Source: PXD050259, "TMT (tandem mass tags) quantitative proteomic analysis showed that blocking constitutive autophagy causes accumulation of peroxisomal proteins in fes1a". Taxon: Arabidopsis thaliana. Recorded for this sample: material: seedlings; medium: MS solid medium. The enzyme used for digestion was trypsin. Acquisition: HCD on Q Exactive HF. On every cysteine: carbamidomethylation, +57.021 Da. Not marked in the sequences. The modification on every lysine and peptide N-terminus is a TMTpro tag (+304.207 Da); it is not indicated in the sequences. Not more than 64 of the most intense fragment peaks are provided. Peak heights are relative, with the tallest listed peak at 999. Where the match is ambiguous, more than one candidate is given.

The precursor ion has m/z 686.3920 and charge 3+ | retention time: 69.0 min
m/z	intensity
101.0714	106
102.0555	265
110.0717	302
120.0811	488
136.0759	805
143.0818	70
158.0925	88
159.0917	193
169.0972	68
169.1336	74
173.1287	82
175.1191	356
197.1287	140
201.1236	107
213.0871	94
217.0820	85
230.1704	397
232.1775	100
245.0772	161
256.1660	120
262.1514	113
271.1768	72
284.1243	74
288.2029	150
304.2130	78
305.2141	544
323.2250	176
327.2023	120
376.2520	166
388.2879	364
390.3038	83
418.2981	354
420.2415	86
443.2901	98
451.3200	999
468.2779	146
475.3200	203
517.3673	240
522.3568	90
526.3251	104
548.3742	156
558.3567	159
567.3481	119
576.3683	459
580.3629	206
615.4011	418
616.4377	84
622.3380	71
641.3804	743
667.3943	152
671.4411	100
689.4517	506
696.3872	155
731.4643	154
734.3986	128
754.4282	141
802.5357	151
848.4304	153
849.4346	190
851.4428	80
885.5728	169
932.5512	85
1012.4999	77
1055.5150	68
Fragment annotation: y1 +K = 451.3200, y2 +E = 580.3629, y3 +S = 667.3943, y4 +S = 754.4282, y7 +GDE = 1055.5150, b1 +A = 376.2520, b2 +V = 475.3200, b3 +T = 576.3683, b4 +I = 689.4517, b5 +L = 802.5357, b3-H2O = 558.3567, b4-H2O = 671.4411, b6-H2O = 885.5728, a3 = 548.3742, imm. E = 102.0555, cleaved tag = 305.2141
ID: AVTILTVGDESSEK (high, 99%)
Formula: C77[13C]14H155N17[15N]4O31
Precursor mass error: -0.4 ppm
Share of listed intensity explained: 34%
Bonds covered: 10 of 13
Specificity: one end was not made by the enzyme